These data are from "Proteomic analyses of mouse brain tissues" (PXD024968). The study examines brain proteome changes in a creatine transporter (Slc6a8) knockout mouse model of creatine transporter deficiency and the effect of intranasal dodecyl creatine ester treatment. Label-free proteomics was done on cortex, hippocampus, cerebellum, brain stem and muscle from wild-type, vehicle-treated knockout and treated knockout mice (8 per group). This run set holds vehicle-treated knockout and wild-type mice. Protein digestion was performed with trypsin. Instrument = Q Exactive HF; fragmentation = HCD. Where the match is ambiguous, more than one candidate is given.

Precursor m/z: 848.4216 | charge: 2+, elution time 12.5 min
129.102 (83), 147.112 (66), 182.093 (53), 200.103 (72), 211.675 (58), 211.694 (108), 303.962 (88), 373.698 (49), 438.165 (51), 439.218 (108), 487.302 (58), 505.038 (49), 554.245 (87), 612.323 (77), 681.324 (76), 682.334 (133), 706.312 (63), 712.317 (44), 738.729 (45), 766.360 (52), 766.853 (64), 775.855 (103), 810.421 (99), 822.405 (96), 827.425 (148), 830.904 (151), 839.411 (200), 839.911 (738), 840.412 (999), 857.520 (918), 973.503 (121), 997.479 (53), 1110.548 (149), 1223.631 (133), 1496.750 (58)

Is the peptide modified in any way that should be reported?
No reportable modification.

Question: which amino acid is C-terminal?
Lysine, symbol K.

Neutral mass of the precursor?
First m/z − 1.00728, then × 2: 1694.829 Da.

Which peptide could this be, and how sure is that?
  QAASDIHYKKDYEK - secure

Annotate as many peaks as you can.
129.10: y1-H2O | 147.11: y1 | 182.09: b2-H2O | 200.10: b2 | 439.22: y3 | 554.25: y4 | 612.32: y9++ | 682.33: y5 | 706.31: b7-NH3 | 766.36: b13-H2O++ | 766.85: b13-NH3++ | 810.42: y6 | 839.41: parent-H2O++ | 839.91: parent-NH3++ | 840.41: parent-NH3++ M+1 | 973.50: y7 | 997.48: b9-NH3 | 1110.55: y8 | 1223.63: y9 | 1496.75: y12

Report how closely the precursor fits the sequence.
Theoretical m/z 848.4205; mass error +1.3 ppm.

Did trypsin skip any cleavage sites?
2, on the C-terminal side of K9 and K10.

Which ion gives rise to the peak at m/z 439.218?
The annotation at m/z 439.218 is y3, which stands for the last 3 residues (YEK), charge 1+.